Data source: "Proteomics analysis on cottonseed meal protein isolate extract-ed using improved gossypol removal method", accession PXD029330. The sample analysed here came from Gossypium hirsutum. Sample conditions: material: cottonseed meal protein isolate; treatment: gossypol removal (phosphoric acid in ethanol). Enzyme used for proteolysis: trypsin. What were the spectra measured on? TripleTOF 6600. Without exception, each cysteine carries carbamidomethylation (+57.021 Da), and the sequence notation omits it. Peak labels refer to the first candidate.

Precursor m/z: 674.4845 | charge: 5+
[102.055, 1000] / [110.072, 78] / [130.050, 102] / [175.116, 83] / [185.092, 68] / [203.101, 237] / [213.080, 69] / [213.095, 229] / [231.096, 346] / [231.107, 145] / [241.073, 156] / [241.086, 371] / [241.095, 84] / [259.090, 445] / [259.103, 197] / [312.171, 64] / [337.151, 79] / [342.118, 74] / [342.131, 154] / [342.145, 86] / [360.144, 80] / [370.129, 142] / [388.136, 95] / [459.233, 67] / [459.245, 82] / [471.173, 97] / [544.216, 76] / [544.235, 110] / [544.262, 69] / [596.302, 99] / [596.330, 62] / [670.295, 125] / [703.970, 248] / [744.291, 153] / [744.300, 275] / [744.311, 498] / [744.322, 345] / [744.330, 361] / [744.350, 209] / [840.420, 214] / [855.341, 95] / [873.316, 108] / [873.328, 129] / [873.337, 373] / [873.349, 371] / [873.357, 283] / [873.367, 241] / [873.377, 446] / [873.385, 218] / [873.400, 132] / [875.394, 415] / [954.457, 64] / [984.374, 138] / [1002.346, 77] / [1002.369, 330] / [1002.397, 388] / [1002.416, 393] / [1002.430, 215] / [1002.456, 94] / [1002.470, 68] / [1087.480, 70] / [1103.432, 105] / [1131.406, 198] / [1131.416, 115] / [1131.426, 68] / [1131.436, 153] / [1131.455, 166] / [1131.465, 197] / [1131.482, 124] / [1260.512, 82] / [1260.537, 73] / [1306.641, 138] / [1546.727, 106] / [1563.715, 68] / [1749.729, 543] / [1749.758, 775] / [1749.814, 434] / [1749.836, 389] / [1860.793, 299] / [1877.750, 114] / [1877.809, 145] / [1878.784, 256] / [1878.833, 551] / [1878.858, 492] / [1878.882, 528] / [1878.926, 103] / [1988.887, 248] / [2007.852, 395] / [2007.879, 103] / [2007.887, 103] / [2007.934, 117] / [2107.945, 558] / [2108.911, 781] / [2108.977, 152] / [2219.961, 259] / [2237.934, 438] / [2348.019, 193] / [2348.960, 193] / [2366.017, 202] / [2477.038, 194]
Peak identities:
| m/z | ion |
|---|---|
| 175.116 | y1 |
| 459.245 | y3 |
| 596.302 | y4 |
| 840.420 | y6 |
| 954.457 | y7 |
| 1563.715 | y12 |
| 1749.758 | y14 |
| 875.394 | y14++ |
| 1878.833 | y15 |
| 2007.879 | y16 |
| 2108.911 | y17 |
| 2237.934 | y18 |
| 544.235 | b4 |
| 744.311 | b6 |
| 873.357 | b7 |
| 1002.397 | b8 |
| 1131.436 | b9 |
| 1860.793 | y15-H2O |
| 2219.961 | y18-H2O |
| 2348.960 | y19-H2O |
| 855.341 | b7-H2O |
| 984.374 | b8-H2O |
| 102.055 | a1 |
| 388.136 | int. EEE |
| 110.072 | imm H |
Interpretation: EREEEAEEEETEEGEQEQSHNPFHFHR (confidence 0.99)
PTMs: none
Chemical formula: C139H198N42O57
Explained intensity: 33%
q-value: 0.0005
Precursor neutral mass: 3367.386 Da
Order taken from the database: E1-E4, E5-A6, G14-E15, Q16-H20, P22-F23, F25-H26